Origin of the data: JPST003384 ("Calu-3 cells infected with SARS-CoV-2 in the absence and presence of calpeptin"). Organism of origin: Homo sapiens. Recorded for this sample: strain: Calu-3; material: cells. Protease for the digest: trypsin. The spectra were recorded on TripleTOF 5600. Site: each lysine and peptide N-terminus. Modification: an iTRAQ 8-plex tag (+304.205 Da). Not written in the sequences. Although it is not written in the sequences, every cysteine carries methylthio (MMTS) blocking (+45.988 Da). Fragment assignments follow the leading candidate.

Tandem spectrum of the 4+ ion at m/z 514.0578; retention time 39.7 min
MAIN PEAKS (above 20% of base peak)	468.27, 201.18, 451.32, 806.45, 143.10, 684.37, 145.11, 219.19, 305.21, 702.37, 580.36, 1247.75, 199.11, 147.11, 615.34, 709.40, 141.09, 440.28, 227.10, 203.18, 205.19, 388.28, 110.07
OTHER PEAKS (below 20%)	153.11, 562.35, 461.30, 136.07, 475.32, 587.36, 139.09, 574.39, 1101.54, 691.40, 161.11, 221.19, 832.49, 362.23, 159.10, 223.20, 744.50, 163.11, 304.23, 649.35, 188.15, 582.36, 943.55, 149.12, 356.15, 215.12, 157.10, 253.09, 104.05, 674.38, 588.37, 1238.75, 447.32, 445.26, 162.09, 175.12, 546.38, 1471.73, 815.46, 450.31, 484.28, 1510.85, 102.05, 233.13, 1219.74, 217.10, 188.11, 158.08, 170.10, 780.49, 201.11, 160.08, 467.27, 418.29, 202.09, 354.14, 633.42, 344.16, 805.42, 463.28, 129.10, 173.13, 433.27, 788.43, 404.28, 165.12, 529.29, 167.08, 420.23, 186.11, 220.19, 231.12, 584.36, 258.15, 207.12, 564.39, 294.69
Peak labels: y1 451.32, y2 580.36, y3 709.40, y4 806.45, y5 1238.75, b1 468.27, b2 615.34, b3 702.37, b4 815.46, b5 1247.75, y2-H2O 562.35, y4-H2O 788.43, b3-H2O 684.37, a1 440.28, a3 674.38, SLK internal 633.42, FSLK internal 780.49, immonium E 102.05, immonium Y 136.07, tag ion 305.21
Assignment: YFSLKPEEK
Estimated probability: 99%
Other candidates: nothing close
Mods: only the fixed ones | Chemical formula: C75[13C]21H153N20[15N]3O25 | Precursor mass error: -0.1 ppm | Intensity explained: 40% | Cleavages seen: 8 of 8 | Species: Homo sapiens | Observed mass: 2052.202 Da